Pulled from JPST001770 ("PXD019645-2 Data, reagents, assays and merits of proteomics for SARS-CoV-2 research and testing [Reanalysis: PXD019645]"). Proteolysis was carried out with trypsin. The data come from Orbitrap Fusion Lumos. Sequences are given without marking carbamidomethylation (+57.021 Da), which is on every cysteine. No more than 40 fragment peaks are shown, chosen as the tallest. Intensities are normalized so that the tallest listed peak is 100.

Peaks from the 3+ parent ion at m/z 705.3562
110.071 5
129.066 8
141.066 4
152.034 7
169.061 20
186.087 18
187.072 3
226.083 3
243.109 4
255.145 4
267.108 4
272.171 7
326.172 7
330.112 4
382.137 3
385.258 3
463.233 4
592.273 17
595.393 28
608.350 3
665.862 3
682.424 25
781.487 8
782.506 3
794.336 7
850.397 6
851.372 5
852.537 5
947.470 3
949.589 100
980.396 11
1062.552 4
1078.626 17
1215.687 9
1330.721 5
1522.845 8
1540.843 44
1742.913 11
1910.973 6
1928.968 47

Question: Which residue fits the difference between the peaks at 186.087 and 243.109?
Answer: Observed 57.022, residue mass 57.021, matched to glycine (G).

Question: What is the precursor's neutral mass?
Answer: Using (m/z − 1.00728) × 3, the mass is 2113.047 Da.

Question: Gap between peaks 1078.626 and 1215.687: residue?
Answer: Spacing 137.061 -> histidine (H), residue mass 137.059.

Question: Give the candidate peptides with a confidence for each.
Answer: GQGESDPLDHEPAVSPLLPR
Assignment confidence: almost certain, 99%
Runners-up: n/a

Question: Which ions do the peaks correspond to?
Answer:
110.071 → imm H
169.061 → b2-NH3
186.087 → b2
187.072 → int(GE)
226.083 → b3-NH3
243.109 → b3
255.145 → y2-NH3
267.108 → int(HE)
272.171 → y2
326.172 → int(DPL)
382.137 → int(DHE)
385.258 → y3
463.233 → int(PLDH)
592.273 → int(PLDHE)
595.393 → y5
608.350 → y11 2+
665.862 → y12 2+
682.424 → y6
781.487 → y7
852.537 → y8
949.589 → y9
1078.626 → y10
1215.687 → y11
1330.721 → y12
1522.845 → y14-H2O
1540.843 → y14
1742.913 → y16
1910.973 → y18-H2O
1928.968 → y18